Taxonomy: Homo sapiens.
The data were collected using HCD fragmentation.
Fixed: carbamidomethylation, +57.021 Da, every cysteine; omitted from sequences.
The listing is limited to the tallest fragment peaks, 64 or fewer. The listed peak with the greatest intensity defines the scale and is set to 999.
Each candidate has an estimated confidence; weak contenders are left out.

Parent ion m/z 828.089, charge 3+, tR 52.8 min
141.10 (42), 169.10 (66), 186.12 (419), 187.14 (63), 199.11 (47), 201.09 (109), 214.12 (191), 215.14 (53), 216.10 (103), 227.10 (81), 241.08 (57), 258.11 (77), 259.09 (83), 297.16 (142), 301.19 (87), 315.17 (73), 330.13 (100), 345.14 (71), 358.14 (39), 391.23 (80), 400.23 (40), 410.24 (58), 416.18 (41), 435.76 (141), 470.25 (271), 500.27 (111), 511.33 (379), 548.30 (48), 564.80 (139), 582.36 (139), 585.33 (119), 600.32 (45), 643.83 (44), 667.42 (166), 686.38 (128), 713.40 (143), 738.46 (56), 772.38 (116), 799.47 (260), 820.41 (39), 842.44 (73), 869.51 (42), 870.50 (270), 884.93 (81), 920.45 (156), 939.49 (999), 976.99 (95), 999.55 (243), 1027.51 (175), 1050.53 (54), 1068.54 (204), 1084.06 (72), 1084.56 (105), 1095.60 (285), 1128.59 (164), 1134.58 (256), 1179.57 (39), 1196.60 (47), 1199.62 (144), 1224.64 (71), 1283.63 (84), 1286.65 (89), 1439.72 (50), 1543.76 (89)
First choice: RN[Deamidated]VTLTLAEEASQEPEMAPLGPK, 0.99
Observed mass: 2481.245 Da; Residues whose order the peaks leave open: R1-L5, P19-L20, G21-K23
Assigned peaks:
939.49 → y9
511.33 → y5
470.25 → y9++
870.50 → b8
799.47 → b7
999.55 → b9
1068.54 → y10
1128.59 → b10
1199.62 → b11
713.40 → y7
435.76 → b8++
582.36 → y6
564.80 → b10++
686.38 → b6
585.33 → b5
772.38 → b14++
500.27 → b9++
201.09 → internal AE
216.10 → internal SQ
330.13 → internal AEE
1286.65 → b12
1543.76 → b14
301.19 → y3
1283.63 → y12
259.09 → internal EE
227.10 → internal EP
391.23 → b7-H2O++
258.11 → internal QE
842.44 → y8
345.14 → internal SQE
169.10 → internal AP
187.14 → internal TL-CO
241.08 → internal EE-H2O
1050.53 → y10-H2O
215.14 → internal TL
1196.60 → y11
199.11 → internal EP-CO
600.32 → b11++
643.83 → b12++
141.10 → internal AP-CO
416.18 → internal EASQ
1179.57 → y11-NH3
358.14 → internal PEM